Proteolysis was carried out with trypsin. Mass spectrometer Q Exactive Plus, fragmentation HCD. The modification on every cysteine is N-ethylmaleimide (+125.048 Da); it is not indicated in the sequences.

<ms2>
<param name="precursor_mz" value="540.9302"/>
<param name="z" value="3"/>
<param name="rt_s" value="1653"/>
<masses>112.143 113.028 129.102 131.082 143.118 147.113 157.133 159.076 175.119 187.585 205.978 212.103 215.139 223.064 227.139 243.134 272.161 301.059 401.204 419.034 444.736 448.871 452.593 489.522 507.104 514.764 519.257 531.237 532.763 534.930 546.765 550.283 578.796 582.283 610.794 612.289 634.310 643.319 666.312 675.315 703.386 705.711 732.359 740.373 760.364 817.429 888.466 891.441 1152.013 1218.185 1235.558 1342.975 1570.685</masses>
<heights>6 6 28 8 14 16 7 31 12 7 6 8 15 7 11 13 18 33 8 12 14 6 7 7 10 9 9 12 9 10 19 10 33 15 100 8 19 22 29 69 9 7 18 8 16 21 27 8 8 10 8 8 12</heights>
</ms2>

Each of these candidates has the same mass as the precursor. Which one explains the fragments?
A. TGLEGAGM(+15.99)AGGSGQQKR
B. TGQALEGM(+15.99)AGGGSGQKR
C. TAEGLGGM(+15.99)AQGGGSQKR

Pick A, TGLEGAGM(+15.99)AGGSGQQKR.

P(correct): 99%
Peak annotations: [(610.794, "y13^2"), (675.315, "y14^2"), (578.796, "y13-CH4SO^2"), (159.076, "b2"), (666.312, "y14-H2O^2"), (888.466, "y9"), (643.319, "y14-CH4SO^2"), (817.429, "y8"), (546.765, "y11^2"), (272.161, "b3"), (760.364, "y16^2"), (215.139, "int(LE-CO)"), (582.283, "y12^2"), (444.736, "y9^2"), (243.134, "int(LE)"), (175.119, "y1"), (550.283, "y12-CH4SO^2"), (534.930, "parent-H2O^3"), (703.386, "y6"), (514.764, "y11-CH4SO^2"), (131.082, "a2"), (401.204, "b4")]